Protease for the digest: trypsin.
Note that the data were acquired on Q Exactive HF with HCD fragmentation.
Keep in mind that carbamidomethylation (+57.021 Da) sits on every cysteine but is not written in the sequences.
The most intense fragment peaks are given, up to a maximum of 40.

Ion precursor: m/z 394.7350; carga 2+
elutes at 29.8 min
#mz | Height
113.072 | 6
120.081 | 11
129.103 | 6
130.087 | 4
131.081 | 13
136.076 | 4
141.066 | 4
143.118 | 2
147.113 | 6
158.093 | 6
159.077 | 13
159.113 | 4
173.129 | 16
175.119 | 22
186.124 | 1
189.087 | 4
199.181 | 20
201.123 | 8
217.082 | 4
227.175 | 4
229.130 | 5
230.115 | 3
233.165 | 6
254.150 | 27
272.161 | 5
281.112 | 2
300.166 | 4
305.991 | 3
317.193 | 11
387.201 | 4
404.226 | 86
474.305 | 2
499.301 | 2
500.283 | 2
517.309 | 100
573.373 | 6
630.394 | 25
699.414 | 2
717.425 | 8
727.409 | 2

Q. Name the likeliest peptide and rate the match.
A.
1) ASIISAAR | 0.99

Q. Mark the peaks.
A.
m/z 131.081: a2
m/z 141.066: b2-H2O
m/z 158.093: y1-NH3
m/z 159.077: b2
m/z 173.129: int(SI-CO)
m/z 175.119: y1
m/z 199.181: int(II-CO)
m/z 201.123: int(SI)
m/z 227.175: int(II)
m/z 229.130: y2-NH3
m/z 230.115: int(SAA)
m/z 254.150: b3-H2O
m/z 272.161: b3
m/z 300.166: y3-NH3
m/z 317.193: y3
m/z 387.201: y4-NH3
m/z 404.226: y4
m/z 499.301: y5-H2O
m/z 500.283: y5-NH3
m/z 517.309: y5
m/z 630.394: y6
m/z 699.414: y7-H2O
m/z 717.425: y7